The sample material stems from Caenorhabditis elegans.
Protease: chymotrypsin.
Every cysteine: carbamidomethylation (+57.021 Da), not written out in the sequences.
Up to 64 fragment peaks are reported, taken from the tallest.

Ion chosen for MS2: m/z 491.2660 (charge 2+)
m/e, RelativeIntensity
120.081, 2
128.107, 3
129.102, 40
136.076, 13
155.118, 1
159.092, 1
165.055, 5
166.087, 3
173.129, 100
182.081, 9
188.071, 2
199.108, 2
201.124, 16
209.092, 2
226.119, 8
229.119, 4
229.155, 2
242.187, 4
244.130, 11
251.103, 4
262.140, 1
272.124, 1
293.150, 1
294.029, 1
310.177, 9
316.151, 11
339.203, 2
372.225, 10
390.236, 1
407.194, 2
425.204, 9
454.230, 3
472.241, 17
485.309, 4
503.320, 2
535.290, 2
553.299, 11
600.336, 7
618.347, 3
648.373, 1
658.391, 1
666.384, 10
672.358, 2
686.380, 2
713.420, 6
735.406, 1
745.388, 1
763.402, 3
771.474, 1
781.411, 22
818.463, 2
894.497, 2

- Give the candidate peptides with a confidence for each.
  1. SIDLKDKY: 0.99

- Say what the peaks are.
  m/z 136.076: Imm-Y
m/z 173.129: a2+
m/z 182.081: y1+
m/z 201.124: b2+
m/z 229.119: internal ID
m/z 242.187: internal LK
m/z 244.130: internal KD
m/z 293.150: y2-NH3+
m/z 310.177: y2+
m/z 316.151: b3+
m/z 372.225: internal KDK
m/z 407.194: y3-H2O+
m/z 425.204: y3+
m/z 472.241: internal DLKD
m/z 485.309: internal LKDK
m/z 535.290: y4-H2O+
m/z 553.299: y4+
m/z 648.373: y5-H2O+
m/z 666.384: y5+
m/z 672.358: b6+
m/z 763.402: y6-H2O+
m/z 781.411: y6+
m/z 894.497: y7+

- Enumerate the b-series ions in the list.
  b2, b3 and b6.

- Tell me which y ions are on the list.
  y1, y2, y3, y4, y5, y6 and y7.

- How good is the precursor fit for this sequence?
  The theoretical m/z is 491.2662, which gives an error of -0.4 ppm.